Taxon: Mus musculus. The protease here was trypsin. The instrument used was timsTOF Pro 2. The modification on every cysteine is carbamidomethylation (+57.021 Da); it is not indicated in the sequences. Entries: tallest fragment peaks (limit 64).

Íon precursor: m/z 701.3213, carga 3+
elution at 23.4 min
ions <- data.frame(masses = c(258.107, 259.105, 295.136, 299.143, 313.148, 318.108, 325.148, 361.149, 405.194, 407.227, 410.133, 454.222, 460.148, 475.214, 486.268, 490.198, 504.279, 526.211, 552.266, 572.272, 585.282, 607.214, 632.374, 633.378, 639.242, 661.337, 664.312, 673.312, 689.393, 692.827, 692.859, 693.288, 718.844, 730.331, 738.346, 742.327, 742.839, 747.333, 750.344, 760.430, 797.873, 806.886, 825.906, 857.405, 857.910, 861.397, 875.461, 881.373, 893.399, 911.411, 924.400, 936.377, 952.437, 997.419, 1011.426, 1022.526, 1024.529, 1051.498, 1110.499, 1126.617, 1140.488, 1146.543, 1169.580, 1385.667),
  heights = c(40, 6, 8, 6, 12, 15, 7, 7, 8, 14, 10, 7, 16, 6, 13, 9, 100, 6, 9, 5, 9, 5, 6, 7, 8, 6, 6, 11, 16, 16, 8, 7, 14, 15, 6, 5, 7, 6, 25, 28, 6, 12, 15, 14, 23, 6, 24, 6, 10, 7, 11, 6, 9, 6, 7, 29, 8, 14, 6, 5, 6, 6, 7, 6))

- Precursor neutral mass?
  Multiplying (m/z − 1.00728) by 3 gives a neutral mass of 2100.942 Da.

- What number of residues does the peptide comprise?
  Residue count: 20.

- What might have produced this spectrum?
  ADAMTLDGGTM[+15.9949]FDAGKPPYK (prob. 99%)

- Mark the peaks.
  504.279 = y4, 258.107 = b3, 1022.526 = y9, 760.430 = y7, 750.344 = y14 2+, 875.461 = y8, 857.910 = y16 2+ isotope, 689.393 = y6, 692.827 = y13 2+, 318.108 = DAM internal, 407.227 = y3, 857.405 = y16 2+, 486.268 = y4-H2O, 806.886 = y15 2+, 410.133 = M[+15.9949]FD internal, 585.282 = y10 2+, 490.198 = b5, 632.374 = y5, 664.312 = y12 2+, 797.873 = y15-H2O 2+

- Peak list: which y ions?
  y3, y4, y5, y6, y7, y8, y9, y10, y12, y13, y14, y15 and y16.

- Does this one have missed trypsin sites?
  None present.

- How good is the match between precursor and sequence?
  The deviation from the calculated m/z of 701.3238 is -3.6 ppm.